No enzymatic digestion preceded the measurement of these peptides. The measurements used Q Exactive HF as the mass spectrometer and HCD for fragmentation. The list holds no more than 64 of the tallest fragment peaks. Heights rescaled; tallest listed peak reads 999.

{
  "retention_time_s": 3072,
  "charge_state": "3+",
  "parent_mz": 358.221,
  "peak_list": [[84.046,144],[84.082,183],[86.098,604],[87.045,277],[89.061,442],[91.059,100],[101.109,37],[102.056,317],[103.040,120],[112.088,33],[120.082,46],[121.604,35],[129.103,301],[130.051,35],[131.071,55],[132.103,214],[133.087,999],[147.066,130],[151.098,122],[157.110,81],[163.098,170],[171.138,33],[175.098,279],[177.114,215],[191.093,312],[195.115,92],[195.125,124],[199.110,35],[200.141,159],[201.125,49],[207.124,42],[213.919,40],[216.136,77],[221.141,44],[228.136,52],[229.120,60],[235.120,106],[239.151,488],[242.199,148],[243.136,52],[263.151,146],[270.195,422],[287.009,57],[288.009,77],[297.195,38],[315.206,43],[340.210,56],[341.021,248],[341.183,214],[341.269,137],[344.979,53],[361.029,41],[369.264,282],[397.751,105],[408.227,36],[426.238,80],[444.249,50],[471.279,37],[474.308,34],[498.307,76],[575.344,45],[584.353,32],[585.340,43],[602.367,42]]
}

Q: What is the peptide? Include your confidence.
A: RLVESKVEL
Posterior probability: 0.99

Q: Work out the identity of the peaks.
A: imm(L/I) = 86.10, b2 = 270.20, imm(E) = 102.06, b3 = 369.26, y1 = 132.10, imm(K-NH3) = 84.08, a2 = 242.20, imm(E-H2O) = 84.05, a3 = 341.27, b7-H2O²⁺ = 397.75, b4 = 498.31, y2-H2O = 243.14, internal VESK = 444.25, y5 = 575.34, internal SKV = 315.21, b5 = 585.34, internal SKV-H2O = 297.20, b8²⁺ = 471.28, imm(K) = 101.11, imm(R-NH3) = 112.09

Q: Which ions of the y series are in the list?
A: y1 and y5.